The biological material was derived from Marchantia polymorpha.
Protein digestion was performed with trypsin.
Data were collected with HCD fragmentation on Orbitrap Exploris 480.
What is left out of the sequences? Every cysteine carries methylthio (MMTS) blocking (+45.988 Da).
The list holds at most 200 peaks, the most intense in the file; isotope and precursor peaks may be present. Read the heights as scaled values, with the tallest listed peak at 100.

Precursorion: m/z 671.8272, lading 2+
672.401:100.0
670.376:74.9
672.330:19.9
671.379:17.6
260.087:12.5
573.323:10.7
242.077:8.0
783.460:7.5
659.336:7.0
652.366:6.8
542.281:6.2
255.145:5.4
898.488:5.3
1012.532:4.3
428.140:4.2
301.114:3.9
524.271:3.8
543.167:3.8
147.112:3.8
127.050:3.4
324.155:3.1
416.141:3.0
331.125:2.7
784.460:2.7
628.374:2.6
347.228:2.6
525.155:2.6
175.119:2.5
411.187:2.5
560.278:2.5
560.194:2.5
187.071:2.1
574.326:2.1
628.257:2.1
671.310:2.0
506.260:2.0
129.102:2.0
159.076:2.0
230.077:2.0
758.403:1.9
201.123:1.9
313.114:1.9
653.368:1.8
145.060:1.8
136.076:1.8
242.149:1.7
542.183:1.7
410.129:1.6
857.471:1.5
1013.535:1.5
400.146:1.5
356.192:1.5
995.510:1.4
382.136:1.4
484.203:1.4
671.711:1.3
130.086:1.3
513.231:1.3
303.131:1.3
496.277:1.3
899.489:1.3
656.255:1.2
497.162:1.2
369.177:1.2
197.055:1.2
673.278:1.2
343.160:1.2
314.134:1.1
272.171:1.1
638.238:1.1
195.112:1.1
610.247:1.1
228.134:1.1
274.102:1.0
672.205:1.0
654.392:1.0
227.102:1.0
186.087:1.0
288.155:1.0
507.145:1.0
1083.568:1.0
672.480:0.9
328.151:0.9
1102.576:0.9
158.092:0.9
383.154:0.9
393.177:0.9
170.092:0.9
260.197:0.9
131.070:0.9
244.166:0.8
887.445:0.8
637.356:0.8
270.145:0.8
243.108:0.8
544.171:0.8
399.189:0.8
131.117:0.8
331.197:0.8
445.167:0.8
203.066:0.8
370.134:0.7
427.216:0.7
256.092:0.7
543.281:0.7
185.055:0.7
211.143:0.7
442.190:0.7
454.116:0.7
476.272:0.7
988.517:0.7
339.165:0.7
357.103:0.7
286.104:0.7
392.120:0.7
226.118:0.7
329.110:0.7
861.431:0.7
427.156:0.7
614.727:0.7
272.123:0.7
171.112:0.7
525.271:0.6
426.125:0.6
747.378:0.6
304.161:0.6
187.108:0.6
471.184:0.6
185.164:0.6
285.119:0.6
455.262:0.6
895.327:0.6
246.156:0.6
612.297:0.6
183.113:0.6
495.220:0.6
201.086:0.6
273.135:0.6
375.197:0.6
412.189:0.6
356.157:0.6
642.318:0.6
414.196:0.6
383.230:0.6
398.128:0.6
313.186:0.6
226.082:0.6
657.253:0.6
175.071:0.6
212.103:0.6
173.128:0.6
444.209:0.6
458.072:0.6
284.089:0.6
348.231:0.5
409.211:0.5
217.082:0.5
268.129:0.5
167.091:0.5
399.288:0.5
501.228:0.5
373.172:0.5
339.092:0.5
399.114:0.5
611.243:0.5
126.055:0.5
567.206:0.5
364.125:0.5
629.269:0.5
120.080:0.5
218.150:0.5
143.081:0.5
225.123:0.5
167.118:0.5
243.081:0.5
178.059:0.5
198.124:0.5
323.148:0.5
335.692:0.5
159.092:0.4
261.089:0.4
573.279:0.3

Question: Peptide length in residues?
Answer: 13 residues.

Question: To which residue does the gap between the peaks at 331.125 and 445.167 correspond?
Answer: Difference 114.042, in line with asparagine (N) (residue mass 114.043).

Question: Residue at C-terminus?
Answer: K, that is, lysine.

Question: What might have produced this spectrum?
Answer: GSDANDIPPESLK [0.99]

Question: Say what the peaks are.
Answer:
260.09 → b3
573.32 → y5
242.08 → b3-H2O
783.46 → y7
652.37 → y6-H2O
898.49 → y8
1012.53 → y9
428.14 → b5-NH3
301.11 → int(DAN)
524.27 → int(PPESL)
543.17 → b6-NH3
147.11 → y1
127.05 → b2-H2O
324.16 → int(PPE)
416.14 → int(DAND)
331.13 → b4
784.46 → y7 iso1
347.23 → y3
411.19 → int(PPES)
560.19 → b6
187.07 → int(DA)
574.33 → y5 iso1
129.10 → y1-H2O
159.08 → int(DA-CO)
230.08 → int(ND)
201.12 → int(SL)
313.11 → b4-H2O
653.37 → y6-H2O iso1
145.06 → b2
542.18 → b6-H2O
1013.54 → y9 iso1
995.51 → y9-NH3
130.09 → y1-NH3
303.13 → a4
899.49 → y8 iso1
656.26 → b7-NH3
343.16 → int(NDI)
314.13 → int(PES)
195.11 → int(PP)
274.10 → int(SDA)
227.10 → int(PE)
186.09 → int(AN)
1083.57 → y10
158.09 → int(AN-CO)
260.20 → y2
544.17 → b6-NH3 iso1
445.17 → b5
203.07 → int(SD)
427.22 → int(PESL)
256.09 → int(SDA-H2O)
185.06 → int(SD-H2O)
211.14 → int(IP)
476.27 → y4
427.16 → b5-H2O
525.27 → int(PPESL) iso1
183.11 → int(SL-H2O)
412.19 → int(PPES) iso1
414.20 → int(ANDI)
383.23 → y7-H2O^2+
657.25 → b7-NH3 iso1
175.07 → int(SD-CO)
173.13 → int(SL-CO)
348.23 → y3 iso1
217.08 → int(ES)
167.12 → int(PP-CO)
243.08 → b3-H2O iso1
335.69 → y6^2+
261.09 → b3 iso1

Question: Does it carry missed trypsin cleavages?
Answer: No missed sites.